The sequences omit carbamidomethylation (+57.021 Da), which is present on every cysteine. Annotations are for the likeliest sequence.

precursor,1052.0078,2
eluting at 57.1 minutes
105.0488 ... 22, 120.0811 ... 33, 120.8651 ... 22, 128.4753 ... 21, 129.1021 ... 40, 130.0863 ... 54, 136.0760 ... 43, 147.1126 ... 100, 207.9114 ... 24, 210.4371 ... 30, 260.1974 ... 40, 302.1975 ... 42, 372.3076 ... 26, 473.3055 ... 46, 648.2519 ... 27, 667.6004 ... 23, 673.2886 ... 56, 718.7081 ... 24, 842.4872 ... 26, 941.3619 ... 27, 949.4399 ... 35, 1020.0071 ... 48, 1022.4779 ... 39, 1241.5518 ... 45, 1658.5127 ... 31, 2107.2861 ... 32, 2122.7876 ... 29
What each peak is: y1 +K at 147.1126, y2 +I at 260.1974, y5 +GGV at 473.3055, b6 at 673.2886, b8 +LY at 949.4399, b10 +YE at 1241.5518, y1-H2O at 129.1021, y1-NH3 at 130.0863, p-CH4SO++ at 1020.0071, imm. Y at 136.0760
What it could be: {"TREGNDLYYEM(+15.99)IEGGVIK": "90%"}
Molecular formula: C91H143N23O32S; Monoisotopic mass: 2101.9990 Da; Matched intensity: 51%; Backbone bonds with an ion: 6 of 17; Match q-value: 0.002; Protein: ATP synthase subunit beta (atpB, B7FS46); Organism: Phaeodactylum tricornutum; Observed mass: 2102.001 Da; Order not shown by the fragments: T1-D6, L7-Y8, Y9-E10, M11-E13, G14-V16

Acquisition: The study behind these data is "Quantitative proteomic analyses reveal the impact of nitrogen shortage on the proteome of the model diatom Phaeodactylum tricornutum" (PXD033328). organism=Phaeodactylum tricornutum. Recorded for this sample: strain: Pt1 CCMP2561; material: cells; time: 7 days. Proteins were subjected to digestion with trypsin. Peptides were fragmented with HCD and the spectra were recorded on Q Exactive HF.